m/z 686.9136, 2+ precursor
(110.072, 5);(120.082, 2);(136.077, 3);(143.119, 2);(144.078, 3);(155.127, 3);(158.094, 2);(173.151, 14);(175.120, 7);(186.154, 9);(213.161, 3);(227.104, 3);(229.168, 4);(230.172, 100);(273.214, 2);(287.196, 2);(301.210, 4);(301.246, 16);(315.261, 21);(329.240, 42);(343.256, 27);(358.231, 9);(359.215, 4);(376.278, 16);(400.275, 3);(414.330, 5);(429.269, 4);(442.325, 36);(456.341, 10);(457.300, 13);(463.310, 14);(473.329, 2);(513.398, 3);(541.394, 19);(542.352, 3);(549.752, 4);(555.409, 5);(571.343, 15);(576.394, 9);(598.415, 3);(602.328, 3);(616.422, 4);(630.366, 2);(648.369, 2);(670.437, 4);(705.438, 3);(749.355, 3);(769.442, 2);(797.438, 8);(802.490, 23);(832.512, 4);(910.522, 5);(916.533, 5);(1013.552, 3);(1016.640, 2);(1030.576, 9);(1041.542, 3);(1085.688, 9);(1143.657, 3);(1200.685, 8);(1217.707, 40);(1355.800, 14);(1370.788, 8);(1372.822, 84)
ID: [TMT6plex]-INNPEISK[TMT6plex]
ID confidence: 50%
Next best: [TMT6plex]-LNNPEISK[TMT6plex] (50%)
The I/L forms fit the peaks equally well.
Peak annotations, assuming the first: 376.278 is y1, 463.310 is y2, 576.394 is y3, 705.438 is y4, 802.490 is y5, 916.533 is y6, 1030.576 is y7, 343.256 is b1, 457.300 is b2, 571.343 is b3, 797.438 is b5, 910.522 is b6, 1013.552 is y7-NH3, 315.261 is a1, 769.442 is a5, 1372.822 is precursor, 230.172 is intact tag

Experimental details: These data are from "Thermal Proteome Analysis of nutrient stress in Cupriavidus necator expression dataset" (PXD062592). The biological source of the sample is Cupriavidus necator H16. Sample conditions: strain: H16; material: cells. The digestion used trypsin. Analysis was carried out on Q Exactive. Fragment m/z values are singly charged equivalents where a charge could be assigned, and as recorded otherwise.